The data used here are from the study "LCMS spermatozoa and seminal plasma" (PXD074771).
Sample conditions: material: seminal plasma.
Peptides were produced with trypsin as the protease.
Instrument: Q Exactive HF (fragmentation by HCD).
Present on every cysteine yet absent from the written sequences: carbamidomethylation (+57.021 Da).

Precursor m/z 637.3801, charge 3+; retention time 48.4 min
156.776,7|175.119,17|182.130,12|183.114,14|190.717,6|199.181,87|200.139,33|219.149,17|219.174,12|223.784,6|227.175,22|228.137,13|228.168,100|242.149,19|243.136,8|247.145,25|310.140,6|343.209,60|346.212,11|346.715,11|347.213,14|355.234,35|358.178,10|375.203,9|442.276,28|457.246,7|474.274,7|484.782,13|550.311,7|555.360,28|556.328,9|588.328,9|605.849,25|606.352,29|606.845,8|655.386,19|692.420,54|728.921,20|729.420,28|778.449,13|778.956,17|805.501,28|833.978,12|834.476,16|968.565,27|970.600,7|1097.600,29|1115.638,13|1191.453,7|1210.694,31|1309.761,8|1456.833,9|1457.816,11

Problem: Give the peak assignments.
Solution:
| m/z | ion |
|---|---|
| 175.119 | y1 +R |
| 343.209 | y3 +PA |
| 442.276 | y4 +V |
| 555.360 | y5 +L |
| 692.420 | y6 +H |
| 346.715 | y6 2+ |
| 805.501 | y7 +L |
| 968.565 | y8 +Y |
| 484.782 | y8 2+ |
| 1097.600 | y9 +E |
| 1210.694 | y10 +L |
| 605.849 | y10 2+ |
| 1309.761 | y11 +V |
| 655.386 | y11 2+ |
| 1456.833 | y12 +F |
| 728.921 | y12 2+ |
| 778.449 | y13 2+ +V |
| 227.175 | b2 +II |
| 355.234 | b3 +Q |
| 833.978 | y14-NH3 2+ |
| 199.181 | a2 |
| 219.149 | internal VF-CO |
| 242.149 | internal IQ |
| 243.136 | internal LE |
| 247.145 | internal VF |
| 346.212 | internal VFV |
| 375.203 | internal QVF |
| 474.274 | internal QVFV |
| 606.352 | y10 2+ 13C |
| 729.420 | y12 2+ 13C |
| 778.956 | y13 2+ 13C |
| 834.476 | y14-NH3 2+ 13C |

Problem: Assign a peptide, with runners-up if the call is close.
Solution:
* IIQVFVLEYLHLVPAR, 0.99

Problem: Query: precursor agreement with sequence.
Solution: That is an error of -0.2 ppm, since the calculated m/z is 637.3803.

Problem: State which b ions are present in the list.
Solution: b2 and b3.

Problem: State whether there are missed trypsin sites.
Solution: No missed cleavages.

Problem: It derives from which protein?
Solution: Glutaminyl-peptide cyclotransferase (QPCT, F6W773), residues 350 to 365.